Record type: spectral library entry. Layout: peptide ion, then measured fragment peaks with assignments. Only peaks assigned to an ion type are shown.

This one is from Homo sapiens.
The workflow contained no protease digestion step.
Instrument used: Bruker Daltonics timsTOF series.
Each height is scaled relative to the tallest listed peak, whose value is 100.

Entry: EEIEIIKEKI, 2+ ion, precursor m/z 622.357
231.096 8 a2
241.077 4 b2-H2O
243.132 5 internal-EI
259.086 21 b2
260.192 3 y2
354.162 29 b3-H2O
356.215 7 internal-IEI
371.227 6 y3-H2O
372.173 17 b3
386.234 18 internal-KEK
389.238 5 y3
436.774 5 y7^2+
483.202 23 b4-H2O
492.757 3 b8^2+
499.314 17 y4-H2O
501.213 36 b4
517.326 37 y4
556.809 15 b9^2+
557.835 8 y9^2+
586.311 5 a5
596.291 10 b5-H2O
612.402 17 y5-H2O
614.297 11 b5
630.415 59 y5
709.373 6 b6-H2O
726.461 16 y6-NH3
743.496 49 y6
837.463 3 b7-H2O
854.523 33 y7-H2O
872.540 68 y7
966.502 11 b8-H2O
985.624 72 y8
1094.616 7 b9-H2O
1112.608 5 b9
1243.700 100 p
P(correct): 99%